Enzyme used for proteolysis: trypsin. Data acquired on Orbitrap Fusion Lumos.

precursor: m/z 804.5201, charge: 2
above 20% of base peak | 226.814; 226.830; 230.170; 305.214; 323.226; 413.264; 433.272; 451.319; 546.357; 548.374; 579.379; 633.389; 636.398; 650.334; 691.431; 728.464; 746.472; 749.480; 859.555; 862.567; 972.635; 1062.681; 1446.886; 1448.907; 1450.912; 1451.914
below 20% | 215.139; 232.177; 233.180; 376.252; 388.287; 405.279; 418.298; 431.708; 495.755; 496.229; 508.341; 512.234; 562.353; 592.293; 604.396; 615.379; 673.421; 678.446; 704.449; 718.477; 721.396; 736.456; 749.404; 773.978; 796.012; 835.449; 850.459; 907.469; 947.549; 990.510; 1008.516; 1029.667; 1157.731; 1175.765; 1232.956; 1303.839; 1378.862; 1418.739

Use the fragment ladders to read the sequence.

Precursor m/z 804.5201 at 2+ works out to 1607.026 Da neutral mass.

Take water plus a proton (19.018) as the start and read the y series from the C-terminus:
y1 451.319: +432.301 = K(+304.21)
y2 579.379: +128.060 = Q
y3 636.398: +57.019 = G
y4 749.480: +113.082 = L/I
y5 862.567: +113.087 = L/I
y7 1062.681: +200.114 = a mass that would fit L/I + S, or T + V
y8 1175.765: +113.084 = L/I
Gap between the last y ion and the whole peptide (MH+): 432.27 = Q with the terminal +304.21

The b-ion series, read from the N-terminus, with a start of 1.007 (one proton):
b1 433.272: +432.265 = Q with the terminal +304.21
b2 546.357: +113.085 = L/I
b3 633.389: +87.032 = S
b4 746.472: +113.083 = L/I
b5 859.555: +113.083 = L/I
b6 972.635: +113.080 = L/I
b7 1029.667: +57.032 = G
From the final b ion to the full peptide (MH+, water subtracted): 560.36 = a mass that would fit K(+304.21) + Q

The peptide matched here is (tmtpro)-QISILLGQK(tmtpro); its mass is calculated as 1607.027 Da. These steps cannot tell L from I.

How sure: 99%
Interpreted peaks: 451.319 [y(1)] | 579.379 [y(2)] | 636.398 [y(3)] | 749.480 [y(4)] | 862.567 [y(5)] | 1062.681 [y(7)] | 1175.765 [y(8)] | 433.272 [b(1)] | 546.357 [b(2)] | 633.389 [b(3)] | 746.472 [b(4)] | 859.555 [b(5)] | 972.635 [b(6)] | 1029.667 [b(7)] | 562.353 [y(2)-NH3] | 615.379 [b(3)-H2O] | 728.464 [b(4)-H2O] | 405.279 [a(1)] | 718.477 [a(4)] | 796.012 [precursor-NH3++] | 305.214 [intact tag]